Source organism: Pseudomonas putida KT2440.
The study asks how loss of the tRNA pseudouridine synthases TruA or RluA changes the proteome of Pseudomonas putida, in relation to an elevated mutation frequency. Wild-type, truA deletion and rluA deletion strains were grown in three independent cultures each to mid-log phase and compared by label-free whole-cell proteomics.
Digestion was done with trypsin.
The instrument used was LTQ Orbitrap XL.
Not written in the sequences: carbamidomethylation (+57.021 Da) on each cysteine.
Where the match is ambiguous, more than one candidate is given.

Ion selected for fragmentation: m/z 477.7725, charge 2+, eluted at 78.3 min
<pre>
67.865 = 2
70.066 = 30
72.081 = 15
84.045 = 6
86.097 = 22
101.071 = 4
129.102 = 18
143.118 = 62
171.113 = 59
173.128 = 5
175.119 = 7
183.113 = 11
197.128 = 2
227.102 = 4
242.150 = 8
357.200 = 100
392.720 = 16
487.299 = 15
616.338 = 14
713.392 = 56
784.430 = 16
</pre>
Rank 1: GIAPEQLAR (0.85); GLAPEQLAR (0.10)
Monoisotopic mass: 953.5294 Da | Error: +1.1 ppm | Share of listed intensity explained: 89% | Backbone bonds with an ion: 5 of 8 | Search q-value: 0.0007 | Protein: Transcriptional regulator, Cro/CI family (PP_1716, Q88M58) | Protein positions: 64-72 | Observed mass: 953.530 Da
Assignments for the first candidate:
imm. P: 70.07
imm. E-H2O: 84.05
imm. L/I: 86.10
imm. Q: 101.07
a2: 143.12
b2: 171.11
y1: 175.12
int(PE): 227.10
b3: 242.15
y6(2+): 357.20
y7(2+): 392.72
y4: 487.30
y5: 616.34
y6: 713.39
y7: 784.43